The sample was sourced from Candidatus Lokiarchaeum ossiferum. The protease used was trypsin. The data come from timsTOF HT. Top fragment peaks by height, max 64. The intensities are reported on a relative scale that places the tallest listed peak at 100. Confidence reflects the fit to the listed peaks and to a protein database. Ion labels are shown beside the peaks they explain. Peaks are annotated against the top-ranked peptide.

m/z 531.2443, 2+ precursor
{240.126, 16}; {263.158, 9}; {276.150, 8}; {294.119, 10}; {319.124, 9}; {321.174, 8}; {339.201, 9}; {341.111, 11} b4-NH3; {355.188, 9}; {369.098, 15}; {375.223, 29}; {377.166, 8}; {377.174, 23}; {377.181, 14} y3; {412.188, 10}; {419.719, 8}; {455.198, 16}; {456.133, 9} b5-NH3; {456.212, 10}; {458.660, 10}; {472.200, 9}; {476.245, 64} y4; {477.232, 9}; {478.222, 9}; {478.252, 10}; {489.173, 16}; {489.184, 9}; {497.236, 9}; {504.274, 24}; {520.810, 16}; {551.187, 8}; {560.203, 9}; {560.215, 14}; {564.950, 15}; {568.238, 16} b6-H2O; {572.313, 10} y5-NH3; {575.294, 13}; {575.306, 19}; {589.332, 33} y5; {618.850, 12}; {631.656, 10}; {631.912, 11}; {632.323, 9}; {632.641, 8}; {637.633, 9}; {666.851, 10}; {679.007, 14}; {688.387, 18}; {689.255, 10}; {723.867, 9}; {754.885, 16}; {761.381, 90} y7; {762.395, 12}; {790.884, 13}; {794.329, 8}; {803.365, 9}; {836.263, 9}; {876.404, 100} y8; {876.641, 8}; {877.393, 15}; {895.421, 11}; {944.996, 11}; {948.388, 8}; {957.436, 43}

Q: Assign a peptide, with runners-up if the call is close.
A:
#1 NADGDIVSDR (confidence 99%)

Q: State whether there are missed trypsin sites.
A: It has none.

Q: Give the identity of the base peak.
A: Peak at m/z 876.404, assigned y8: the last 8 residues (DGDIVSDR), charge 1+.

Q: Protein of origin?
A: dolichyl-phosphooligosaccharide-protein glycotransferase (NEF87_003538, A0ABY6HV96), residues 1255 to 1264.

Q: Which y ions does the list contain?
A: y3, y4, y5, y7 and y8.